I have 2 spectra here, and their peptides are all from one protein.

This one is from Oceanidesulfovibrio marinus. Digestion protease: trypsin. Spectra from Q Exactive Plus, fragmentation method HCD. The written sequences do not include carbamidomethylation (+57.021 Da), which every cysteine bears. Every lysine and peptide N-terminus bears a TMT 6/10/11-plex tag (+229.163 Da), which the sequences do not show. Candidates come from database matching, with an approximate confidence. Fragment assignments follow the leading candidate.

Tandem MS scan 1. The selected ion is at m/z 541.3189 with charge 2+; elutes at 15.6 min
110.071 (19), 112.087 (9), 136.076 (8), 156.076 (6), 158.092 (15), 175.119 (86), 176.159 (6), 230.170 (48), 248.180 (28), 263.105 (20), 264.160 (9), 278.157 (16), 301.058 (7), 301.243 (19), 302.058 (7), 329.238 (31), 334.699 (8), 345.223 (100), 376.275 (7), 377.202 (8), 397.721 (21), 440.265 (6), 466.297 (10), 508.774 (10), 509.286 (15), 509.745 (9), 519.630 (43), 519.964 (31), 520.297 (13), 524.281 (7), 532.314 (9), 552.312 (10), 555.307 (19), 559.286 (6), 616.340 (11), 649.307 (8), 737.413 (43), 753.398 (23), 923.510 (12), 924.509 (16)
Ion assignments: 175.119 = y1, 345.223 = y3, 616.340 = y6, 753.398 = y7, 377.202 = y7++, 329.238 = b1, 466.297 = b2, 737.413 = b5, 397.721 = b6++, 158.092 = y1-NH3, 301.243 = a1, 532.314 = precursor-H2O++, 110.071 = imm H, 112.087 = imm R-NH3, 230.170 = intact tag
Likeliest peptide: VHGVDGLR
Confidence in the match: 98%
Competing matches: none found

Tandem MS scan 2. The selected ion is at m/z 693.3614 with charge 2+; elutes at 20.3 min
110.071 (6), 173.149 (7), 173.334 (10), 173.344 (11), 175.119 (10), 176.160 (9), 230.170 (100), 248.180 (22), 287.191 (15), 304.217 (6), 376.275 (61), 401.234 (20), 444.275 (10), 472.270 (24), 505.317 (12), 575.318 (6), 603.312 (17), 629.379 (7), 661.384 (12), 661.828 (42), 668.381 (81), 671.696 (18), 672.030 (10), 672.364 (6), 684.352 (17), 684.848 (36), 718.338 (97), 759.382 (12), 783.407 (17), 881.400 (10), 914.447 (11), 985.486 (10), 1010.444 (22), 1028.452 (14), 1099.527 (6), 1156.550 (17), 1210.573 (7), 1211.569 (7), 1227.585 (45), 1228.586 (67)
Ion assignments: 376.275 = y1, 505.317 = y2, 668.381 = y3, 783.407 = y4, 914.447 = y5, 985.486 = y6, 1099.527 = y7, 287.191 = b1, 401.234 = b2, 472.270 = b3, 603.312 = b4, 718.338 = b5, 881.400 = b6, 1010.444 = b7, 444.275 = a3, 575.318 = a4, 684.352 = precursor-H2O++, 684.848 = precursor-NH3++, 230.170 = intact tag
Likeliest peptide: GNAMDYEK
Confidence in the match: 99%
Competing matches: none found

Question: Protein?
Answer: Choline dehydrogenase (betA, A0ABX6NM91).

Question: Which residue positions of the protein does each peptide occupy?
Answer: GNAMDYEK (101-108), VHGVDGLR (491-498).

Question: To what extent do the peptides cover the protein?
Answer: In residues: 16 of 555, or 3%.